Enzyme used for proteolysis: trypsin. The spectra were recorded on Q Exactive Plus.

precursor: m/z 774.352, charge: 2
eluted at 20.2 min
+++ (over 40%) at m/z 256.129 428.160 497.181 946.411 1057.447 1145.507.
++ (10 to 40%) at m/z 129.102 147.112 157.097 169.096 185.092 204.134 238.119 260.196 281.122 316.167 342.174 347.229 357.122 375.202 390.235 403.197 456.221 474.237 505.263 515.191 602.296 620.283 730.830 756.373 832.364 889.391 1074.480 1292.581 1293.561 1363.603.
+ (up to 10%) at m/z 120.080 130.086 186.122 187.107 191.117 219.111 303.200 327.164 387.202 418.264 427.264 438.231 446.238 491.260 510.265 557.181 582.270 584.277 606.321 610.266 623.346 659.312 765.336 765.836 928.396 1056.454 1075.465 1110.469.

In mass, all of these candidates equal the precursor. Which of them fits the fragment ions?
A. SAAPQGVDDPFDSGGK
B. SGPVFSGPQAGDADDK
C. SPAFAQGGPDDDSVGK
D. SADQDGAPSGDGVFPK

Option C: SPAFAQGGPDDDSVGK. Tally of matched b and y ions: 4 for A, 2 for B, 20 for C and 2 for D.

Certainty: 0.99
Ion assignments: 147.112 = y1, 204.134 = y2, 303.200 = y3, 390.235 = y4, 505.263 = y5, 620.283 = y6, 832.364 = y8, 889.391 = y9, 946.411 = y10, 1074.480 = y11, 1145.507 = y12, 1292.581 = y13, 1363.603 = y14, 730.830 = y15^2+, 185.092 = b2, 256.129 = b3, 403.197 = b4, 474.237 = b5, 602.296 = b6, 659.312 = b7, 129.102 = y1-18, 130.086 = y1-17, 186.122 = y2-18, 187.107 = y2-17, 928.396 = y10-18, 1056.454 = y11-18, 1057.447 = y11-17, 238.119 = b3-18, 456.221 = b5-18, 584.277 = b6-18, 157.097 = a2, 375.202 = a4, 446.238 = a5, 765.336 = precursor-18^2+, 765.836 = precursor-17^2+, 169.096 = int(PA), 191.117 = int(AF-28), 219.111 = int(AF), 316.167 = int(PAF), 387.202 = int(PAFA), 120.080 = imm. F